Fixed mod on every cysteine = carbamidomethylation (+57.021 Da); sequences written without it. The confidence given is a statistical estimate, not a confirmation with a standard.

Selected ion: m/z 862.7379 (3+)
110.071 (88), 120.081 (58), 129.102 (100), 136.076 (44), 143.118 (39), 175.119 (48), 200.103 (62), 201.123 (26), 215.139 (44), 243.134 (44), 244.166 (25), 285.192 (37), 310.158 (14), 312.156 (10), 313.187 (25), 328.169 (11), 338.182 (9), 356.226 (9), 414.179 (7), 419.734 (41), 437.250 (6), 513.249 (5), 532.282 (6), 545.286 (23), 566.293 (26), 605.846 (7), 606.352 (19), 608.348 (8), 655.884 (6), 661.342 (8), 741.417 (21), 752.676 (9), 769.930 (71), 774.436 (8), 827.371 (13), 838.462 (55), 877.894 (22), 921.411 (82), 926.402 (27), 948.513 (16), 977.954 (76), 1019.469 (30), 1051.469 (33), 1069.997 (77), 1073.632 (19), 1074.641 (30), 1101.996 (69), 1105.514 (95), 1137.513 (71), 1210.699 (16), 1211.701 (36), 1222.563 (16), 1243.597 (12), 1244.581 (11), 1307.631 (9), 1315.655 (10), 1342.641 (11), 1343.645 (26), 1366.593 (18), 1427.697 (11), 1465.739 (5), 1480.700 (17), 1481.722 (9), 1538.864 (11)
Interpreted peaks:
- 175.119: y1 +R
- 437.250: y3 +YV
- 566.293: y4 +E
- 926.402: y7 +NMD
- 1366.593: y11
- 827.371: y13++ +MR
- 877.894: y14++ +T
- 921.411: y15++ +S
- 977.954: y16++ +I
- 1051.469: y17++ +M(ox)
- 1101.996: y18++ +T
- 1137.513: y19++ +A
- 1222.563: y21++ +GL
- 200.103: b3 +AAG
- 313.187: b4 +L
- 1019.469: y17-CH4SO++
- 1069.997: y18-CH4SO++
- 1105.514: y19-CH4SO++
- 285.192: a4
- 136.076: imm Y
Assignment: AAGLATM(ox)ISTMRPDIDNMDEYVR
Certainty: high
Chemical formula: C107H176N30O38S3
Theoretical neutral mass: 2585.1924 Da
Cleavages seen: 14 of 22
Taxon: Homo sapiens

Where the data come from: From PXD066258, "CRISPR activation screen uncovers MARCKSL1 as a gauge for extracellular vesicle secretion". The sample under study is from Homo sapiens. Peptides were generated by digestion with trypsin. The data were collected using HCD fragmentation.